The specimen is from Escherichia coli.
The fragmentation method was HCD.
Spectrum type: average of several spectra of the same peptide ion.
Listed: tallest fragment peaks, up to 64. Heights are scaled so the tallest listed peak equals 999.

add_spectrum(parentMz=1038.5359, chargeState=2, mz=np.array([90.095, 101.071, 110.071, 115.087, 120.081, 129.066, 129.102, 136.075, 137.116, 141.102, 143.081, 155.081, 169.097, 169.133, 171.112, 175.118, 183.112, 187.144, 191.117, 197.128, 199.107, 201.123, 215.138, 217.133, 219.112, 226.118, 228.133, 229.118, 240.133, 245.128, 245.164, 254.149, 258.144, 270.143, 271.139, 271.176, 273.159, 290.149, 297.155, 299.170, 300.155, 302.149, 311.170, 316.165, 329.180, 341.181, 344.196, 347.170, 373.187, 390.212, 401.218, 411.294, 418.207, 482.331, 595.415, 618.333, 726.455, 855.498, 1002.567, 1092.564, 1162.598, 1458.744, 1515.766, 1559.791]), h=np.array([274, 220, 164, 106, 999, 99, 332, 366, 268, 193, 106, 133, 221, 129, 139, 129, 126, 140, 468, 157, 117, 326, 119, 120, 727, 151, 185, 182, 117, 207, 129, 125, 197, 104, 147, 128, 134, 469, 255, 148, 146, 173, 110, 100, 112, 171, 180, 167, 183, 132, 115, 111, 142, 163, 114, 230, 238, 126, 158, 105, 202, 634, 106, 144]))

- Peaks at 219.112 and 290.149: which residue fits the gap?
  The residue matching the gap of 71.037 is alanine (A), residue mass 71.037.

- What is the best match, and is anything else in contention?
  #1 AFAAGVTPAQC[+57.0215]FEMLALIR[+10.0083], probability 99%

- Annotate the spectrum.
  101.071 immonium Q | 120.081 immonium F | 191.117 a2 | 219.112 b2 | 228.133 internal AGV | 240.133 internal GVT-H2O | 258.144 internal GVT | 270.143 internal TPA | 290.149 b3 | 297.155 internal PAQ | 299.170 internal AAGV | 316.165 internal MLA | 329.180 internal AGVT | 347.170 internal FAAG | 390.212 a5 | 411.294 y3 | 418.207 b5 | 482.331 y4 | 595.415 y5 | 726.455 y6 | 855.498 y7 | 1002.567 y8 | 1162.598 y9 | 1458.744 y12 | 1559.791 y13

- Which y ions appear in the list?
  y3, y4, y5, y6, y7, y8, y9, y12 and y13.

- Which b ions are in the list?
  b2, b3 and b5.

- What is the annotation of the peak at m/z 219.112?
  Ion b2 is the peak at m/z 219.112: the first 2 residues (AF), charge 1+.

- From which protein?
  Tryptophan synthase alpha chain (trpA, P0A877), residues 71 to 89.